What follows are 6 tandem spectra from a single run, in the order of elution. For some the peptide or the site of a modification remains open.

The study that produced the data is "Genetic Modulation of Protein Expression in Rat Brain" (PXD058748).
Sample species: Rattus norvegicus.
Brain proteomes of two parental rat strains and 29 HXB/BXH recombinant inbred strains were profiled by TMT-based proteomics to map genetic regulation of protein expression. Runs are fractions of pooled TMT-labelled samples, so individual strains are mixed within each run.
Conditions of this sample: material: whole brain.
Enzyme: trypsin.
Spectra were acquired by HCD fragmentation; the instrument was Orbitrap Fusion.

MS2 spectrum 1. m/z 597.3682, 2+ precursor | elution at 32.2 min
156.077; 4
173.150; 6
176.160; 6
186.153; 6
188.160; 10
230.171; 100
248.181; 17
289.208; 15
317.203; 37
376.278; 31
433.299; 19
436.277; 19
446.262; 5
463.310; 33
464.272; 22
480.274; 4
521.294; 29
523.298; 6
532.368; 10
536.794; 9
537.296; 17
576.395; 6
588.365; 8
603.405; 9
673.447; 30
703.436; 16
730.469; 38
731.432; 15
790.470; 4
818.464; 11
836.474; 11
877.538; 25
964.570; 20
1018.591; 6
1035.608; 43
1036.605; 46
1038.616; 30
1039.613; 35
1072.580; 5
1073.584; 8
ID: [TMT6plex]-SFGPLSK[TMT6plex]
Confidence: 99%
Matched intensity: 58%
Cleavages seen: 6 of 6
Observed mass: 1192.722 Da
Matched peaks:
230.17: whole tag
289.21: a1
317.20: b1
376.28: y1
436.28: a2
446.26: b2-H2O
463.31: y2
464.27: b2
521.29: b3
576.40: y3
588.37: precursor-H2O++
673.45: y4
703.44: a5
730.47: y5
731.43: b5
790.47: a6
818.46: b6
877.54: y6

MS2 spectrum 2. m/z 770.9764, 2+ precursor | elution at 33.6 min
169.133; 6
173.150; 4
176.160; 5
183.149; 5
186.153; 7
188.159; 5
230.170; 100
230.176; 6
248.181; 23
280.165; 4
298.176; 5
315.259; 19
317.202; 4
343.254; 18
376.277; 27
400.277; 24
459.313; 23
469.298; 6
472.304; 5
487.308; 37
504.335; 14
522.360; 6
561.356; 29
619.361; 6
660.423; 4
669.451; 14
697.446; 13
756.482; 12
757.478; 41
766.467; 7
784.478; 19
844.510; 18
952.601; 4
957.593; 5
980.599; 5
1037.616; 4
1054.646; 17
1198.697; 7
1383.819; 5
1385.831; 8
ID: [TMT6plex]-LGSPLSPVGQK[TMT6plex]
Confidence: 99%
Matched intensity: 83%
Cleavages seen: 10 of 10
Observed mass: 1539.938 Da
Matched peaks:
230.17: whole tag
280.17: internal SPL-H2O
298.18: internal SPL
315.26: a1
343.25: b1
376.28: y1
400.28: b2
459.31: a3
469.30: b3-H2O
487.31: b3
504.34: y2
561.36: y3
660.42: y4
669.45: a5
697.45: b5
756.48: a6
757.48: y5
766.47: b6-H2O
784.48: b6
844.51: y6
952.60: a8
957.59: y7
980.60: b8
1037.62: b9
1054.65: y8
1198.70: y10

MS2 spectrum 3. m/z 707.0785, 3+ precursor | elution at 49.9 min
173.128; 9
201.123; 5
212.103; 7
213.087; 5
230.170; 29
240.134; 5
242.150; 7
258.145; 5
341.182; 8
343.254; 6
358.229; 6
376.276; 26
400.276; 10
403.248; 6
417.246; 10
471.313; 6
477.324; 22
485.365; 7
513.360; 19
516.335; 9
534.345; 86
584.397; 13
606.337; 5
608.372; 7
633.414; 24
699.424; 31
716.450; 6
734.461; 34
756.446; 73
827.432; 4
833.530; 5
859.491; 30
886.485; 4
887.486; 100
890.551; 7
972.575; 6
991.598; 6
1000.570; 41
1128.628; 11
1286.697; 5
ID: [TMT6plex]-LGIADGMLQTGVTVGTK[TMT6plex]
Confidence: 99%
Matched intensity: 90%
Cleavages seen: 16 of 16
Observed mass: 2118.214 Da
Matched peaks:
173.13: internal VT-CO
201.12: internal VT
230.17: whole tag
240.13: internal TGV-H2O
242.15: internal LQ
258.15: internal TGV
343.25: b1
376.28: y1
400.28: b2
477.32: y2
485.37: a3
513.36: b3
516.34: y3-H2O
534.35: y3
584.40: b4
633.41: y4
699.42: b5
716.45: y5-H2O
734.46: y5
756.45: b6
833.53: y6
859.49: a7
887.49: b7
890.55: y7
972.58: a8
991.60: y8
1000.57: b8
1128.63: b9
1286.70: b11

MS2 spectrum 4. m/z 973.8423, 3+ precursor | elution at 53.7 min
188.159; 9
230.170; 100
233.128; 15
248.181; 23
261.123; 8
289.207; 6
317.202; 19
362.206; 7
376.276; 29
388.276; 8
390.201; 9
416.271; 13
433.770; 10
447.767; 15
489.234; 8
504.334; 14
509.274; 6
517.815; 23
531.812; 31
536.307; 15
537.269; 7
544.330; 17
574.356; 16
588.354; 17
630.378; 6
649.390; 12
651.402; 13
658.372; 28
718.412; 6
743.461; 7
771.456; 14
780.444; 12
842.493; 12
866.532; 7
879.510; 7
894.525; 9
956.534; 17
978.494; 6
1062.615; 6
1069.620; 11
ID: [TMT6plex]-C[Carbamidomethyl]FK[TMT6plex]PALPYLDVDM[Oxidation]MDIC[Carbamidomethyl]K[TMT6plex]
Confidence: 55%
Close rivals: [TMT6plex]-C[Carbamidomethyl]FK[TMT6plex]PALPYLDVDMM[Oxidation]DIC[Carbamidomethyl]K[TMT6plex], probability 45%
Observed mass: 2918.505 Da
Matched peaks (first sequence):
230.17: whole tag
362.21: a1
376.28: y1
390.20: b1
447.77: b3++
489.23: internal PYLD
509.27: a2
531.81: b5++
536.31: y2
537.27: b2
588.35: b6++
649.39: y3
718.41: b8++
866.53: a3
894.53: b3
978.49: y6-CH4SO
1062.62: b5

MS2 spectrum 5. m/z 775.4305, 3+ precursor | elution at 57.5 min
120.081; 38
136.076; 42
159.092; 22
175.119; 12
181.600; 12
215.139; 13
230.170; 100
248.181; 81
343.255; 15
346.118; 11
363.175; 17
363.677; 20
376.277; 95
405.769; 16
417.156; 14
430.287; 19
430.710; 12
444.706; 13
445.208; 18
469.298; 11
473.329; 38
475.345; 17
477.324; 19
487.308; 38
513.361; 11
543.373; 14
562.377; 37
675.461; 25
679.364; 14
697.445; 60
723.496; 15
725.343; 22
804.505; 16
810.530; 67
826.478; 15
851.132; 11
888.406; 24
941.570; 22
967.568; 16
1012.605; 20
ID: [TMT6plex]-GVTPLLMAC[Carbamidomethyl]NAYELSVK[TMT6plex]
Confidence: 99%
Matched intensity: 55%
Cleavages seen: 11 of 16
Observed mass: 2323.270 Da
Matched peaks:
136.08: Imm-Y
230.17: whole tag
346.12: internal AC[Carbamidomethyl]N
376.28: y1
417.16: internal AC[Carbamidomethyl]NA
469.30: b3-H2O
475.35: y2
487.31: b3
562.38: y3
675.46: y4
697.45: b5
804.51: y5
810.53: b6
941.57: b7
967.57: y6
1012.61: b8

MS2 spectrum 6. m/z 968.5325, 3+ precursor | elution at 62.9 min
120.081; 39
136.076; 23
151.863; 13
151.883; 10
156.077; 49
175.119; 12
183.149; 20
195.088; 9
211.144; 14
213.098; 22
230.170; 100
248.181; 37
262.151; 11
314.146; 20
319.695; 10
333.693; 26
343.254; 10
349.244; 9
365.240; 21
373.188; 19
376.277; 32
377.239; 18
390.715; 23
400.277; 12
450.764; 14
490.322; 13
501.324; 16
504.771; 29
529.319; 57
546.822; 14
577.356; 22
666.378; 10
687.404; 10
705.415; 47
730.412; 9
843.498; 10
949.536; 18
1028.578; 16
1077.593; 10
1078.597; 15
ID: [TMT6plex]-GLLC[Carbamidomethyl]GLGAGVAEAVVVVC[Carbamidomethyl]PM[Oxidation]ETVK[TMT6plex]
Confidence: 90%
Matched intensity: 22%
Cleavages seen: 5 of 23
Observed mass: 2902.576 Da
Matched peaks:
230.17: whole tag
376.28: y1
400.28: b2
730.41: b5
843.50: b6
1028.58: b9
1078.60: y19-H2O++